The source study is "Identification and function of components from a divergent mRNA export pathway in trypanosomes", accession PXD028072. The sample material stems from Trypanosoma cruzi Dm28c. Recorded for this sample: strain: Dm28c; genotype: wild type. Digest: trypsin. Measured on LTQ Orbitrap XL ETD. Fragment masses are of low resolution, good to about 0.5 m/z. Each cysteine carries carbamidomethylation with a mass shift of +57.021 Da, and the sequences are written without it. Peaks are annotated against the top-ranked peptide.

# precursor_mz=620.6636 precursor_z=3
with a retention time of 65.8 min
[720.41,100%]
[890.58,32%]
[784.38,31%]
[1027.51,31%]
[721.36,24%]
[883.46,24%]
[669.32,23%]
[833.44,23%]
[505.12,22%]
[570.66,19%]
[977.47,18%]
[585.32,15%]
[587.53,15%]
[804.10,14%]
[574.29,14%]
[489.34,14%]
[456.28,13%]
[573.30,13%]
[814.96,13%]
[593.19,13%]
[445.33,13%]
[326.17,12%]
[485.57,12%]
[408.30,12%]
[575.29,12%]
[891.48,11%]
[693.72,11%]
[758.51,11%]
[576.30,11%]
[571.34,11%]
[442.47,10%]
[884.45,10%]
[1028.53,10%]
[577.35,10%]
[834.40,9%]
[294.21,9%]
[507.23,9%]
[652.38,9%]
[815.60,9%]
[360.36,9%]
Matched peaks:
mz,ion
294.21,y(2)+
442.47,b(8)++
456.28,b(4)+
489.34,y(9)++
652.38,b(6)-NH3+
669.32,b(6)+
720.41,y(6)+
721.36,y(6)+ 13C
758.51,y(14)-H2O++
784.38,b(7)+
833.44,y(7)+
834.40,y(7)+ 13C
883.46,b(8)+
884.45,b(8)+ 13C
890.58,y(8)+
891.48,y(8)+ 13C
977.47,y(9)+
1027.51,b(10)+
1028.53,b(10)+ 13C
Best match: VNIENVDVSGITPDIFK, 98%
Molecular formula: C83H134N20O28; Mass error: +0.7 ppm; Explained intensity: 61%; Bond coverage: 8 of 16; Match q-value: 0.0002